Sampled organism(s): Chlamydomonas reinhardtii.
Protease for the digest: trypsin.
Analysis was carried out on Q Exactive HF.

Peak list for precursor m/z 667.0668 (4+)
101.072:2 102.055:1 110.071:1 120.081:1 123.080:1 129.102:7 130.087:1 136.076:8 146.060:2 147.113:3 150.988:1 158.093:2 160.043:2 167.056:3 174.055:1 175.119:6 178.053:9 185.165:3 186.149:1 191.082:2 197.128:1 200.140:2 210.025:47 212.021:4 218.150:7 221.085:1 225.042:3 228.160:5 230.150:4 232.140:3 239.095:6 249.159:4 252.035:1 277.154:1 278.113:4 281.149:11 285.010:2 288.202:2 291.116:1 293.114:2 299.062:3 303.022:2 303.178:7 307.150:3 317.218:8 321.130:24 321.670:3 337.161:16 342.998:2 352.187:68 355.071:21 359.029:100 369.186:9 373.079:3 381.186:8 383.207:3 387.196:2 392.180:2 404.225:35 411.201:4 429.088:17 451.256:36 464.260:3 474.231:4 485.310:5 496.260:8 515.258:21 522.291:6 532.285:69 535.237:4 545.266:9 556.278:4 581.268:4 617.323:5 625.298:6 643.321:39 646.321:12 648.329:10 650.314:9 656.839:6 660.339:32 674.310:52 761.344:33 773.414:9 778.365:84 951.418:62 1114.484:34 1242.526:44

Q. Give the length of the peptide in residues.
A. Residue count: 22.

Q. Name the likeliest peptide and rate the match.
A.
1. SRTEAESW(+3.99)YQTKYEELQQTAGR [probable]

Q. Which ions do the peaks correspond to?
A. 101.072 Imm-Q, 102.055 Imm-E, 136.076 Imm-Y, 158.093 y1-17, 175.119 y1, 230.150 internal-TK, 232.140 y2, 278.113 internal-SW(+3.99), 293.114 internal-YE, 303.178 y3, 321.670 y6-18^2+, 387.196 y4-17, 404.225 y4, 474.231 b4, 515.258 y5-17, 532.285 y5, 535.237 internal-YEEL, 545.266 b5, 643.321 y6-17, 660.339 y6, 674.310 b6, 761.344 b7, 951.418 b8, 1114.484 b9, 1242.526 b10

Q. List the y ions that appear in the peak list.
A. y1, y2, y3, y4, y5 and y6.

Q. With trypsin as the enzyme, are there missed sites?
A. The number of missed sites is 2: after R2 and K12.

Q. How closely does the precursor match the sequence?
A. A theoretical m/z of 667.0677 puts the error at -1.3 ppm.

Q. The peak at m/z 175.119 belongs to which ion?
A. What appears at m/z 175.119 is y1, namely the last residue (R), charge 1+.